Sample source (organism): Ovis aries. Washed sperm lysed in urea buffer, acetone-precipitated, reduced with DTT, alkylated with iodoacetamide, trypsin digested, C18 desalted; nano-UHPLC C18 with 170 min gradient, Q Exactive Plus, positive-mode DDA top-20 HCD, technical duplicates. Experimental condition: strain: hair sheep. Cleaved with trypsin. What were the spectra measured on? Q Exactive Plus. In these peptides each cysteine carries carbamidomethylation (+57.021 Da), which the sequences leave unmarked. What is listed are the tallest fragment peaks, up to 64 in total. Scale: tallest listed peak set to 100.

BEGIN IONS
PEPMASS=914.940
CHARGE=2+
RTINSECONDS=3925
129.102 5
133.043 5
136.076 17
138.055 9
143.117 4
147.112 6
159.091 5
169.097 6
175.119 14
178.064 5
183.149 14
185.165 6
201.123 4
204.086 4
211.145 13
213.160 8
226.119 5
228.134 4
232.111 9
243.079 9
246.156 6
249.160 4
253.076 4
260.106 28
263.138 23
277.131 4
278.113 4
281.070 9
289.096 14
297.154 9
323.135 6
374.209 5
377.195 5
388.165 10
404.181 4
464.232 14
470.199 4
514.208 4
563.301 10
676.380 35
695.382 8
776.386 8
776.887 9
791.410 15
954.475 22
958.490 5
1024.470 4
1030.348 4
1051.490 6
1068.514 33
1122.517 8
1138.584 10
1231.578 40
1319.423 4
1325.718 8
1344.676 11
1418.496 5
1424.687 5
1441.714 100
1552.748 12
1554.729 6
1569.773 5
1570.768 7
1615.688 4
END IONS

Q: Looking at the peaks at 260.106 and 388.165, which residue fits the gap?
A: They sit 128.059 apart, and that matches glutamine (Q) (residue mass 128.059).

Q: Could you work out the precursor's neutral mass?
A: A neutral mass of 1827.865 Da follows from (m/z − 1.00728) × 2.

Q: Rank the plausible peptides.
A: VCQPLYNYDLVSMAR
Certainty: 99%

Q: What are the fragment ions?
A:
immonium C(cam)	133.043
immonium Y	136.076
y1	175.119
int PL-CO	183.149
int LV-CO	185.165
int PL	211.145
int LV	213.160
int QP	226.119
a2	232.111
y2	246.156
b2	260.106
int YN	278.113
int CQ	289.096
int PLY	374.209
y3	377.195
b3	388.165
y4	464.232
y5	563.301
y6	676.380
y13-H2O^2	776.386
y13-H2O^2 isotope	776.887
y7	791.410
y8	954.475
y9-NH3	1051.490
y9	1068.514
y10	1231.578
y12-NH3	1424.687
y12	1441.714
y13-NH3	1552.748
y13	1569.773
y13 isotope	1570.768

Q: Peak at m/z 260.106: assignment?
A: Peak m/z 260.106 -> b2: the first 2 residues (VC), charge 1+.